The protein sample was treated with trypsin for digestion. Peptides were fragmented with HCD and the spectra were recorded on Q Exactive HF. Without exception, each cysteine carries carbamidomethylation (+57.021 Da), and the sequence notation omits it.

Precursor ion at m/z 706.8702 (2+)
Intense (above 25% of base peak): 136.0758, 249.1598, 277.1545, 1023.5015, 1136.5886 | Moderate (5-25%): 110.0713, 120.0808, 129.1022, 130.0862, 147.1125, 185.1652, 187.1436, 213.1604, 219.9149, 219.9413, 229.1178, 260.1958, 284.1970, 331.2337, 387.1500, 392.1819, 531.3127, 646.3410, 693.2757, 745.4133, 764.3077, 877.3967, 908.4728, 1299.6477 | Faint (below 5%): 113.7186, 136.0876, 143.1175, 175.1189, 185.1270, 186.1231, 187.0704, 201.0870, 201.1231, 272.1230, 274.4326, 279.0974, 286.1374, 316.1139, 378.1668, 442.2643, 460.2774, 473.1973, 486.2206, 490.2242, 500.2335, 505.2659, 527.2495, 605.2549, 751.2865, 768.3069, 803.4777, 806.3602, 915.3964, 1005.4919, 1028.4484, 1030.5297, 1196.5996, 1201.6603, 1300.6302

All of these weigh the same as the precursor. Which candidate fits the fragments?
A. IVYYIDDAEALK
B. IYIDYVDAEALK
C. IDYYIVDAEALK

B, IYIDYVDAEALK. For the b and y ions, the match counts are 8 for A, 13 for B and 10 for C.

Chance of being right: 0.99
Explained peaks:
147.1125,y1
260.1958,y2
331.2337,y3
460.2774,y4
531.3127,y5
646.3410,y6
745.4133,y7
908.4728,y8
1023.5015,y9
1136.5886,y10
1299.6477,y11
277.1545,b2
505.2659,b4
129.1022,y1-18
130.0862,y1-17
442.2643,y4-18
1005.4919,y9-18
249.1598,a2
185.1270,int. AL
187.0704,int. DA
201.0870,int. AE
201.1231,int. ID-28
229.1178,int. ID
272.1230,int. AEA
279.0974,int. DY
286.1374,int. VDA
316.1139,int. DAE
378.1668,int. DYV
387.1500,int. DAEA
392.1819,int. YID
136.0758,Imm-Y